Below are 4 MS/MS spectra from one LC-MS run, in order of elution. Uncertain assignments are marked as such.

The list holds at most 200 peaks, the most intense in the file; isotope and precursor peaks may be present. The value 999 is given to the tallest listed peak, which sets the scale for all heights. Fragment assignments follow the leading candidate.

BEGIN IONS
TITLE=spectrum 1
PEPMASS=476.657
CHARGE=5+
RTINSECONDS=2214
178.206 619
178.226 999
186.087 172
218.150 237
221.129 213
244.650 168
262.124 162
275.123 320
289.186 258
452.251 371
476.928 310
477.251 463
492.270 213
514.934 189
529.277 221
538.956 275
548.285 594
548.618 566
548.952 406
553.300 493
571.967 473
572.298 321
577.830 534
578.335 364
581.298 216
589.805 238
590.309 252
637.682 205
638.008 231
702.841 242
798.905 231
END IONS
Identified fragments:
218.150  y2
289.186  y3
452.251  y4
553.300  y5
702.841  y14++
581.298  y17+++
548.285  b15+++
571.967  b16+++
548.618  b15+++ M+1
548.952  b15+++ M+2
572.298  b16+++ M+1
First choice: K[GG]PKAVVTHSSGNHGQALTYAAK (confidence 0.70); KPK[GG]AVVTHSSGNHGQALTYAAK (confidence 0.20)

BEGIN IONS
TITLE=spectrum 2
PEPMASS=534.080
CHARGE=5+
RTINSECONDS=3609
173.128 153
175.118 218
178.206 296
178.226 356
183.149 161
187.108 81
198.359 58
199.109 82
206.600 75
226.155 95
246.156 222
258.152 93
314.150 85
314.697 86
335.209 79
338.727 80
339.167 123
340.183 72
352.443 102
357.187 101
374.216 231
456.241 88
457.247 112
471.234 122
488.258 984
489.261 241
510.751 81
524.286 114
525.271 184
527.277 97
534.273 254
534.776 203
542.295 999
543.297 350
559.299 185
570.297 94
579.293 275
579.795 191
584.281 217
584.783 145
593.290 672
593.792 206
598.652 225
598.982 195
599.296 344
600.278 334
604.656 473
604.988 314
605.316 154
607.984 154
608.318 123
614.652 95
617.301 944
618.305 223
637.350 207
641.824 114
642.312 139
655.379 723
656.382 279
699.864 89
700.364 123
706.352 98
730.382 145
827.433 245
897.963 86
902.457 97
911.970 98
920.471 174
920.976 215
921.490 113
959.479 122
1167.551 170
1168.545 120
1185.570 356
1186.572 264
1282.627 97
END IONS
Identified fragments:
175.118  y1
246.156  y2
374.216  y3
488.258  y4
617.301  y5
730.382  y6
827.433  y7
226.155  b2
542.295  b5
655.379  b6
920.471  b15++
357.187  y3-NH3
471.234  y4-NH3
599.296  y5-H2O
600.278  y5-NH3
199.109  b4-NH3++
524.286  b5-H2O
525.271  b5-NH3
911.970  b15-NH3++
489.261  y4 M+1
543.297  b5 M+1
618.305  y5 M+1
656.382  b6 M+1
920.976  b15++ M+1
First choice: KPTSQIPETK[GG]HPFSFPLENQAR (confidence 0.90)
Modified residues: a diglycine remnant of ubiquitin on K10
Cleavages seen: 10 of 21

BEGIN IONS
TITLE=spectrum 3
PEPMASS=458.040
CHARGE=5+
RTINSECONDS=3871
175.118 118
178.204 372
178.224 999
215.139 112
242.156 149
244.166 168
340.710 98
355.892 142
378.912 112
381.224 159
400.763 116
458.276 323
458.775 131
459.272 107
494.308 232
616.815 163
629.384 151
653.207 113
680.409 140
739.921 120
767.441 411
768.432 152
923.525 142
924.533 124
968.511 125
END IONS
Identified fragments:
244.166  y2
381.224  y3
494.308  y4
680.409  y6
340.710  y6++
767.441  y7
923.525  y9
616.815  b10++
924.533  y9 M+1
First choice: TK[GG]DGKLPFC[Carbamidomethyl]AMGVSSVIHPK (confidence 0.55); TKDGK[GG]LPFC[Carbamidomethyl]AMGVSSVIHPK (confidence 0.35)

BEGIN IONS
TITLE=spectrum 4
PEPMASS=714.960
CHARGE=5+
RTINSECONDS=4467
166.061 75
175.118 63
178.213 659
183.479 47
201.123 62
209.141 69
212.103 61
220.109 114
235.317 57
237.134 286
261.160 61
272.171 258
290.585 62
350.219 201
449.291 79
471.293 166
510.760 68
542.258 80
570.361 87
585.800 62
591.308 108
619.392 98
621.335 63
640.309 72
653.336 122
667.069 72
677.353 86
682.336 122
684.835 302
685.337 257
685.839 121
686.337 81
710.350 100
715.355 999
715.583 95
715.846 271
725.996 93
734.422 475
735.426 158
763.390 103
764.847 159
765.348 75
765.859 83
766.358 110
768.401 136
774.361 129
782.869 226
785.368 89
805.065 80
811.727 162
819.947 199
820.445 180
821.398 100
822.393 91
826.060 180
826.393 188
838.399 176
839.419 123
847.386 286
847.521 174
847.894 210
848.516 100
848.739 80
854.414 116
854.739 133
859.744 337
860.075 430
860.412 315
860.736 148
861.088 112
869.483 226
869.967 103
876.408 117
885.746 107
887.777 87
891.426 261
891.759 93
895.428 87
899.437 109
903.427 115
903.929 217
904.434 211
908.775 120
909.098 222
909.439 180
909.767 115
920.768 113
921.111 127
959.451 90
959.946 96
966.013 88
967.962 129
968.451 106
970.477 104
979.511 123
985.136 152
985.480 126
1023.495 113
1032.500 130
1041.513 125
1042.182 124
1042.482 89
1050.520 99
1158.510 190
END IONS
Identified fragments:
471.293  y4
570.361  y5
542.258  y9++
684.835  y12++
764.847  y13++
821.398  y14++
826.060  y20+++
859.744  y21+++
908.775  y22+++
1041.513  y26+++
237.134  b2
350.219  b3
449.291  b4
619.392  b6
734.422  b7
209.141  a2
685.337  y12++ M+1
685.839  y12++ M+2
686.337  y12++ M+3
735.426  b7 M+1
765.348  y13++ M+1
826.393  y20+++ M+1
860.075  y21+++ M+1
860.412  y21+++ M+2
First choice: VHLVGIDIFTGK[GG]KYEDIC[Carbamidomethyl]PSTHNM[Oxidation]DVPNIK (confidence 0.45); VHLVGIDIFTGKK[GG]YEDIC[Carbamidomethyl]PSTHNM[Oxidation]DVPNIK (confidence 0.45)

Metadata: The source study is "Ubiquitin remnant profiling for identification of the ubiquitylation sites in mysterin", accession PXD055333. The biological material was derived from Homo sapiens. Sample details: strain: HEK293T; material: cells; genotype: mysterin RING finger mutant (H4014N) overexpression; extract: K-ε-GG ubiquitin remnant peptide enrichment. Proteolysis was carried out with trypsin. Mass spectrometer: Orbitrap Fusion Lumos. Fragmentation method: HCD.